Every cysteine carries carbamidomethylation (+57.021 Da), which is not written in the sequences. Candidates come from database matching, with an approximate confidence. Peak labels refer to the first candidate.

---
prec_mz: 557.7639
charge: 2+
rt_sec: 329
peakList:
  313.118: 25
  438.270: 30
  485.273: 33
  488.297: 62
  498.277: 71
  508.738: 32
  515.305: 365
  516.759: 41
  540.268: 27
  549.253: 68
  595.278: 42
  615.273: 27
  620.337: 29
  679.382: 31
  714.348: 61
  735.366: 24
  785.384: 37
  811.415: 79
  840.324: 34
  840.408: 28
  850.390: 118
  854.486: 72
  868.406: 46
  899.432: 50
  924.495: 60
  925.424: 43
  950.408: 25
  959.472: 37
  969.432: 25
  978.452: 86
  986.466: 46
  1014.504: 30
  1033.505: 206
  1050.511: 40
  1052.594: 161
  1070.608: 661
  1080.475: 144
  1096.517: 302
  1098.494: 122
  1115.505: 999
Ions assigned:
y3 +YKK 438.270
y5 +M[Oxidation]E 714.348
y6 +A 785.384
y7 +N 899.432
y8 +S 986.466
b7 840.324
y8-NH3 969.432
b3-NH3 313.118
b8-H2O 950.408
precursor-NH3²⁺ 549.253
Possible sequences: {"QSNAM[Oxidation]EYKK": "probable"}
PTMs: oxidation on M5
Chemical formula: C46H75N13O17S
Theoretical neutral mass: 1113.5125 Da
Error: +0.7 ppm
Backbone bonds with an ion: 6 of 8

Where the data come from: Organism(s): Mus musculus. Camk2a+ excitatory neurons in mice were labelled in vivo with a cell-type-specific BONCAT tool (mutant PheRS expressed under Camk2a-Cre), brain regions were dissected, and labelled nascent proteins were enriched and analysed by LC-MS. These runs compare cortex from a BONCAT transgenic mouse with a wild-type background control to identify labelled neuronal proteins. Conditions of this sample: extract: BONCAT-labelled protein enrichment (DBCO beads). Enzymatic digestion was performed using trypsin. Mass spectrometer: timsTOF Pro.